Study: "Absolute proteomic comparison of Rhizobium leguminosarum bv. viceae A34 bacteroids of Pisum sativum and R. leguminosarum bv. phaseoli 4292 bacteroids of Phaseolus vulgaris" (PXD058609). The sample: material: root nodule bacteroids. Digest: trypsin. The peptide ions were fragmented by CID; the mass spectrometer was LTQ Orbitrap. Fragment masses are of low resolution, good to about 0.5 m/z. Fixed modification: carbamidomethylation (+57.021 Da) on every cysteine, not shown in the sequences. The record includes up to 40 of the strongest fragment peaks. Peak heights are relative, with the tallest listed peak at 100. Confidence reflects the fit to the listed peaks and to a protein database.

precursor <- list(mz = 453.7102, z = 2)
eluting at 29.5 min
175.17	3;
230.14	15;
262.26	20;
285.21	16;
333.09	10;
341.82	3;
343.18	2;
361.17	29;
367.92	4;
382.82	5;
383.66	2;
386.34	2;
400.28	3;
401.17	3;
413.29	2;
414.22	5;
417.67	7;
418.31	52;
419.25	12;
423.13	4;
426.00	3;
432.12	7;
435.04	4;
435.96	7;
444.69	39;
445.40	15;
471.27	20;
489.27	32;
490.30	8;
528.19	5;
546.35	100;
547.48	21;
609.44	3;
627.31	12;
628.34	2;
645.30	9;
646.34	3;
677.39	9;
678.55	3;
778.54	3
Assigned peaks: {"y6+": 546.35, "y4+": 418.31, "p-H2O++": 444.69, "y5+ or b6+": 489.27, "b4+": 361.17, "y6+ iso1": 547.48, "y2+": 262.26, "y5-H2O+ or b6-H2O+": 471.27, "b3+": 230.14, "b8-H2O+": 627.31, "y4+ iso1": 419.25, "a4+": 333.09, "b8+": 645.30, "y7+": 677.39, "b7-H2O+": 528.19, "y8++": 367.92, "y1+": 175.17, "b8+ iso1": 646.34, "y7+ iso1": 678.55, "b8-H2O+ iso1": 628.34, "b4-H2O+": 343.18}
Top hit: DGGMGAGVSR (0.99)
Elemental formula: C34H59N13O14S
Theoretical neutral mass: 905.4025 Da
Error: +3.7 ppm
Explained intensity: 80%
Backbone bonds with an ion: 6 of 9
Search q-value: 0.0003
Protein: ATP-dependent protease ATPase subunit HslU (hslU, B5ZV99)
Location: 257-266
Species: Rhizobium leguminosarum
Neutral mass: 905.406 Da